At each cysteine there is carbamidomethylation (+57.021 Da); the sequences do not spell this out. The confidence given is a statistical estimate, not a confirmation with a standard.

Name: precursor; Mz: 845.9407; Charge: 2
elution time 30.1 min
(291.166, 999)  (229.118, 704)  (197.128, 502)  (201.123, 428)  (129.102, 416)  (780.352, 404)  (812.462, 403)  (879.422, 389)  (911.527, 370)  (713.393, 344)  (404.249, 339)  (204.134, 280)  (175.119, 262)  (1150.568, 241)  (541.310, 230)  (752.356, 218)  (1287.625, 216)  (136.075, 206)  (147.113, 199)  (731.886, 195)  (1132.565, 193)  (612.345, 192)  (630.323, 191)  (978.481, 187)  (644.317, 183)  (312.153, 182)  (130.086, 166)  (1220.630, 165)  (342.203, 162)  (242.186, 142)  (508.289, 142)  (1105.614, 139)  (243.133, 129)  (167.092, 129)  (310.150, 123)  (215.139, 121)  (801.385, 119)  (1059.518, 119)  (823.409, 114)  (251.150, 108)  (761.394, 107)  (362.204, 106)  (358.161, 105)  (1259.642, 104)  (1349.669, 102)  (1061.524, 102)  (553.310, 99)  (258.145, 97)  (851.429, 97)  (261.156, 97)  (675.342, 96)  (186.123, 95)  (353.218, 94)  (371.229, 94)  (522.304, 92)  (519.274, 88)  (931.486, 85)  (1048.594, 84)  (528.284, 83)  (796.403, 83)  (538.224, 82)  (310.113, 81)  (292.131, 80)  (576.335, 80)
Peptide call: VELEN(deam)GHVVTAHISGK, high
PTMs: deamidation on N5 | Bond coverage: 15 of 15 | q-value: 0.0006 | From protein: Translation initiation factor IF-1 (infA, P69224) | Taxon: Escherichia coli | Stretches of unproven order: none
Assigned peaks:
(291.166, 999) [y3]  (229.118, 704) [b2]  (197.128, 502) [?]  (201.123, 428) [a2]  (129.102, 416) [y1-H2O]  (780.352, 404) [b7]  (812.462, 403) [y8]  (879.422, 389) [b8]  (911.527, 370) [y9]  (713.393, 344) [y7]  (404.249, 339) [y4]  (204.134, 280) [y2]  (175.119, 262) [?]  (1150.568, 241) [b11]  (541.310, 230) [y5]  (752.356, 218) [a7]  (1287.625, 216) [b12]  (136.075, 206) [?]  (147.113, 199) [y1]  (731.886, 195) [y14++]  (1132.565, 193) [b11-H2O]  (612.345, 192) [y6]  (630.323, 191) [?]  (978.481, 187) [b9]  (644.317, 183) [b12++]  (312.153, 182) [?]  (130.086, 166) [y1-NH3]  (1220.630, 165) [y12]  (342.203, 162) [b3]  (242.186, 142) [?]  (508.289, 142) [?]  (1105.614, 139) [y11]  (243.133, 129) [internal-EL]  (167.092, 129) [?]  (310.150, 123) [internal-TAH]  (215.139, 121) [internal-EL-CO]  (801.385, 119) [?]  (1059.518, 119) [?]  (823.409, 114) [?]  (251.150, 108) [internal-HI]  (761.394, 107) [?]  (362.204, 106) [?]  (358.161, 105) [internal-LEN(deam)]  (1259.642, 104) [a12]  (1349.669, 102) [y13]  (1061.524, 102) [b10-H2O]  (553.310, 99) [y11++]  (258.145, 97) [internal-ISG]  (851.429, 97) [a8]  (261.156, 97) [?]  (675.342, 96) [y13++]  (186.123, 95) [y2-H2O]  (353.218, 94) [?]  (371.229, 94) [internal-VVTA]  (522.304, 92) [?]  (519.274, 88) [?]  (931.486, 85) [?]  (1048.594, 84) [y10]  (528.284, 83) [?]  (796.403, 83) [y15++]  (538.224, 82) [?]  (310.113, 81) [internal-N(deam)GH]  (292.131, 80) [?]  (576.335, 80) [?]

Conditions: Source organism: Escherichia coli. Digested with trypsin. Setup: Q Exactive, HCD.